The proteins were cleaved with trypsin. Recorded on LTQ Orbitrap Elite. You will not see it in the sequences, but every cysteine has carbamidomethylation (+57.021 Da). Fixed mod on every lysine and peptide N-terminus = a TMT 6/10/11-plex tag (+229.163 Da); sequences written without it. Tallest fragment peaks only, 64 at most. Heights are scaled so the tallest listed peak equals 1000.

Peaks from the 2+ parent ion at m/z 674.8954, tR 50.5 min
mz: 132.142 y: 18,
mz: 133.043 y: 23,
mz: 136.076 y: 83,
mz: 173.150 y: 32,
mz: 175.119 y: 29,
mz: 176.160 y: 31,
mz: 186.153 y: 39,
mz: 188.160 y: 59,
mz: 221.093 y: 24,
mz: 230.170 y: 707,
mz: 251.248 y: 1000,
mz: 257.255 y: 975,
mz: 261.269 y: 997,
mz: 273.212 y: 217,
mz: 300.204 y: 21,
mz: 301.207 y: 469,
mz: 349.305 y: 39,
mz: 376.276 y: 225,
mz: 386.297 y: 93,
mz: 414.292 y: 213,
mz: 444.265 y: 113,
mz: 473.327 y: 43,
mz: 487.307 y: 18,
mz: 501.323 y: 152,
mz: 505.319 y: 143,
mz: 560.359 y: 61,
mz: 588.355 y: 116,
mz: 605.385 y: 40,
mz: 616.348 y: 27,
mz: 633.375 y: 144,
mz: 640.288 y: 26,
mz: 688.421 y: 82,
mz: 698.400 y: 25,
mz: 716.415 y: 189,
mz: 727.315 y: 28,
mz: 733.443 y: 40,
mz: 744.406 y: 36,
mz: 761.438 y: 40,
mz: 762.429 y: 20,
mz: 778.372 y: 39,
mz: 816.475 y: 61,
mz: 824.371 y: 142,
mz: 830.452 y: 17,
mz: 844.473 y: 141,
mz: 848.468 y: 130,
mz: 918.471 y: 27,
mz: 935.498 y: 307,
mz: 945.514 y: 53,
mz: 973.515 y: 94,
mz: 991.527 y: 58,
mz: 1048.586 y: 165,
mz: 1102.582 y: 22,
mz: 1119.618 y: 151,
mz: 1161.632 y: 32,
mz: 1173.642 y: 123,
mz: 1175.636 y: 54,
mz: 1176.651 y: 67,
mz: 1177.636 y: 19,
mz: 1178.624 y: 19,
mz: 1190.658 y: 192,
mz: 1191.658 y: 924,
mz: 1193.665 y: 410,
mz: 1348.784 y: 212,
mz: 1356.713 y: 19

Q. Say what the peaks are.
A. [(230.170, "tag ion"), (273.212, "a1+"), (301.207, "b1+"), (376.276, "y1+"), (386.297, "a2+"), (414.292, "b2+"), (473.327, "a3+"), (487.307, "y2-H2O+"), (501.323, "b3+"), (505.319, "y2+"), (560.359, "a4+"), (588.355, "b4+"), (616.348, "y3-NH3+"), (633.375, "y3+"), (688.421, "a5+"), (698.400, "b5-H2O+"), (716.415, "b5+"), (744.406, "y4-NH3+"), (761.438, "y4+"), (816.475, "a6+"), (830.452, "y5-H2O+"), (844.473, "b6+"), (848.468, "y5+"), (918.471, "y6-NH3+"), (935.498, "y6+"), (973.515, "b7+"), (1048.586, "y7+"), (1348.784, "p+")]

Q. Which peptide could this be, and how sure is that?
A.
* AISSQQEK (firm, 99%)

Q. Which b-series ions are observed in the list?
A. b1, b2, b3, b4, b5, b6 and b7.

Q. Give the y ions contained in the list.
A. y1, y2, y3, y4, y5, y6 and y7.

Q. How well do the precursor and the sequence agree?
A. That is an error of -0.1 ppm, since the calculated m/z is 674.8955.